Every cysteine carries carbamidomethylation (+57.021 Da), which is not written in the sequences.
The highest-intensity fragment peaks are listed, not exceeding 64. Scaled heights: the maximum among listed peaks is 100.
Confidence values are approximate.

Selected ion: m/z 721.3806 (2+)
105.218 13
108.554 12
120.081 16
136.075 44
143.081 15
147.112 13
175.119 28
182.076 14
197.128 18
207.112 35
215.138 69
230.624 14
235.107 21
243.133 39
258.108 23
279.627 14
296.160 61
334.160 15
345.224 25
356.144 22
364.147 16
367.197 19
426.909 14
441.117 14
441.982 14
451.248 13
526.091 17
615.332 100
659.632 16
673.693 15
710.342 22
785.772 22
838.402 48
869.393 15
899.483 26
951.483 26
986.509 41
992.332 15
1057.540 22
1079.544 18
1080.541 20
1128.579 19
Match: EIAAASANVPEELK
Confidence: almost certain
Monoisotopic mass: 1440.7460 Da | Precursor error: +0.4 ppm | Explained intensity: 47% | Bond coverage: 7 of 13 | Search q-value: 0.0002 | From protein: D-arabinitol 2-dehydrogenase [ribulose-forming] (zgc:113054, A0A671XF61) | Residues: 34-47 | Neutral mass: 1440.747 Da | Order not fixed by the main ion series: E1-I2, A7-V9, P10-L13
Ion assignments:
105.218 13 ?
108.554 12 ?
120.081 16 ?
136.075 44 ?
143.081 15 AA internal
147.112 13 y1+
175.119 28 ?
182.076 14 ?
197.128 18 VP internal
207.112 35 ?
215.138 69 a2+
230.624 14 ?
235.107 21 ?
243.133 39 b2+
258.108 23 ?
279.627 14 ?
296.160 61 b3-H2O+
334.160 15 ?
345.224 25 ?
356.144 22 PEE internal
364.147 16 ?
367.197 19 b4-H2O+
426.909 14 ?
441.117 14 ?
441.982 14 ?
451.248 13 ?
526.091 17 ?
615.332 100 y5+
659.632 16 ?
673.693 15 ?
710.342 22 b8-H2O+
785.772 22 ?
838.402 48 ?
869.393 15 ?
899.483 26 y8+
951.483 26 ?
986.509 41 y9+
992.332 15 ?
1057.540 22 y10+
1079.544 18 ?
1080.541 20 ?
1128.579 19 y11+
Probable co-eluting peptide: AYEQIQFSEATR, charge 2, m/z 721.85; its peaks: y1+ = 175.119, b2+ = 235.107, b3+ = 364.147, y7+ = 838.402, y8+ = 951.483, y9+ = 1079.544

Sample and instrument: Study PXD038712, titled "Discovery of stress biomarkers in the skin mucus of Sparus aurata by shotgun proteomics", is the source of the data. The sample analysed here came from Sparus aurata. Sample conditions: material: skin mucus; treatment: hypoxia. Protease for the digest: trypsin. Data acquired on Q Exactive.